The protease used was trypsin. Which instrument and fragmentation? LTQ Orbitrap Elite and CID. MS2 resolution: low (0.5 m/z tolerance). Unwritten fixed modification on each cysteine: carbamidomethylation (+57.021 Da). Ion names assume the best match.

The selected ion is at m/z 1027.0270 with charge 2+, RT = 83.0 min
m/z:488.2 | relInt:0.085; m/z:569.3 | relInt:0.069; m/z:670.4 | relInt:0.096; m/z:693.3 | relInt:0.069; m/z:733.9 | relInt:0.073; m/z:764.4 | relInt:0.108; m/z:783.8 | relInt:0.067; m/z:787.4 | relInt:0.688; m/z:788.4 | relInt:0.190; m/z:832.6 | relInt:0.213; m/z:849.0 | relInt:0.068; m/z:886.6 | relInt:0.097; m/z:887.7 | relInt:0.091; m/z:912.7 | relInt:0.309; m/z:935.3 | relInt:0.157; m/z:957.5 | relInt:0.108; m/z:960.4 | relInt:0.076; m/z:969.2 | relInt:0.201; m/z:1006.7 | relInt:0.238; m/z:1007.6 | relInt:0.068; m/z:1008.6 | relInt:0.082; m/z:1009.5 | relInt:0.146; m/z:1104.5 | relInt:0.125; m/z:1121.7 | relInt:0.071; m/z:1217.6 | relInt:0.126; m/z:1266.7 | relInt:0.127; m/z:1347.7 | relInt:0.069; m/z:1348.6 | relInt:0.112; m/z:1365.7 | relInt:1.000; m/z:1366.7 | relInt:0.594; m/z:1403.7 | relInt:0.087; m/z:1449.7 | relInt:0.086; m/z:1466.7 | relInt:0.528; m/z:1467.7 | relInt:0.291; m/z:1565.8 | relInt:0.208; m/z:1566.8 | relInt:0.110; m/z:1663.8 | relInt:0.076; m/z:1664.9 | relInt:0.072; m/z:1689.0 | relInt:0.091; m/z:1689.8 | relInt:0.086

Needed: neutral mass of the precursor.
The m/z less the proton mass (1.00728), all multiplied by 2, is 2052.039 Da.

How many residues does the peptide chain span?
The peptide has 19 residues.

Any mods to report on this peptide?
Nope.

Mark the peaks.
mz,ion
764.4,y7
1006.7,y9 +NK
1121.7,y10 +D
1365.7,y12 +PF
1466.7,y13 +T
733.9,y13++
1565.8,y14 +V
783.8,y14++
849.0,y15++ +M
935.3,y17++ +TA
488.2,b5
787.4,b15++
1689.0,b16 +D
1104.5,y10-NH3
1347.7,y12-H2O
1348.6,y12-NH3
1449.7,y13-NH3
569.3,b6-H2O
670.4,b7-H2O
1007.6,y9 isotope
1366.7,y12 isotope
1467.7,y13 isotope
1566.8,y14 isotope

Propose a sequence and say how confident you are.
IATAMVTPFDNKGNIDFAK
Chance of being right: 99%
Also possible: nothing close

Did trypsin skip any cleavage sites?
Yes, 1; the enzyme did not cut after K12.

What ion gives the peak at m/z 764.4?
The ion y7 accounts for m/z 764.4: the last 7 residues (GNIDFAK), charge 1+.

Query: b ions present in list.
b5, b15 and b16.